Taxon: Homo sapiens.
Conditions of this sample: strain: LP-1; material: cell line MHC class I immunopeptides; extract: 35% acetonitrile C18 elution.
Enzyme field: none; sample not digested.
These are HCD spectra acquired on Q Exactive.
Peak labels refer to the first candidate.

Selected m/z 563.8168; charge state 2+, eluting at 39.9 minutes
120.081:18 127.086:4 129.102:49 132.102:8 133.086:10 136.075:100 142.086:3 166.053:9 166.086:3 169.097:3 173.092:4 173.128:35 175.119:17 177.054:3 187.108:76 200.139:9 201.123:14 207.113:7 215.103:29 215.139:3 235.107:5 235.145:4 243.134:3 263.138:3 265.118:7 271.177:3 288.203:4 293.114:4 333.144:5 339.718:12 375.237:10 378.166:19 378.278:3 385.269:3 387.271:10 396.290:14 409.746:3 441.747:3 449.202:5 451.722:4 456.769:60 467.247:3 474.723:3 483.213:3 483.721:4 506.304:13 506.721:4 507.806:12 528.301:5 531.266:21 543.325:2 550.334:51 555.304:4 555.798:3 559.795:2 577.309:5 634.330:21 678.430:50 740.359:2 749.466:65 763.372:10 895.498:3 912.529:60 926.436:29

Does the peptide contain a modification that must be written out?
No, nothing to report.

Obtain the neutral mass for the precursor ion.
1125.619 Da. Working: subtract the proton mass 1.00728 from the m/z, then multiply by 2.

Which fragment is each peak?
- Imm-Y, 136.075
- y(1), 175.119
- a(2), 187.108
- internal AK, 200.139
- internal YA-28, 207.113
- b(2), 215.103
- internal YA, 235.107
- internal VY-28, 235.145
- internal VY, 263.138
- y(2)-17, 271.177
- y(2), 288.203
- y(5)^2, 339.718
- y(6)^2, 375.237
- b(3), 378.166
- y(3), 387.271
- b(4), 449.202
- y(7)^2, 456.769
- y(8)^2, 506.304
- y(4), 550.334
- p-17^2, 555.304
- y(5), 678.430
- b(6), 740.359
- y(6), 749.466
- y(7)-17, 895.498
- y(7), 912.529

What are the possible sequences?
DVYAKYVLR (very high, 99%)

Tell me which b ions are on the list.
b2, b3, b4 and b6.

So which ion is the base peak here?
m/z 136.075 is assigned as Imm-Y, that is, the immonium ion of tyrosine.

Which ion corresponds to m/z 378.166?
The ion at m/z 378.166 is b(3), corresponding to the first 3 residues (DVY), charge 1+.

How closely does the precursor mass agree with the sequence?
Theoretical m/z 563.8164; mass error +0.7 ppm.